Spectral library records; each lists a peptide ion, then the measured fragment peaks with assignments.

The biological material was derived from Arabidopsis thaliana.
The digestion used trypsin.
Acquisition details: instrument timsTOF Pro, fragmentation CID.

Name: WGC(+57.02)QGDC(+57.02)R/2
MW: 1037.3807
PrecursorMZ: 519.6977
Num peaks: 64
269.106 4
318.130 7 y5++
335.153 11 y2
345.137 6
387.715 5
389.636 4 y6-NH3++
390.166 7
400.242 5
404.131 12 b3
405.140 8
407.157 7
415.166 10
418.154 8 y7-NH3++
423.146 6
435.730 10
438.248 5
441.187 6
444.209 6
445.254 6
450.557 5
450.908 6
456.683 5
459.907 9
462.675 7
463.195 6
465.722 9
468.744 5
470.152 13
475.223 8
484.132 8
489.201 12
503.202 6
504.607 6
507.203 28 y4
510.722 8
511.195 59 precursor-NH3++
511.247 6
511.286 7
511.690 28
513.606 8
534.204 5
540.192 5
572.825 8
583.201 7
599.245 6
609.840 8
618.253 13
632.279 8
635.266 31 y5
635.307 6
663.319 6
691.251 5
706.304 6
729.355 5
734.268 5
745.397 5
795.292 42 y6
795.314 19
797.312 7
852.300 13 y7
852.321 100
862.306 14
865.461 6
908.372 6
Match confidence: 0.99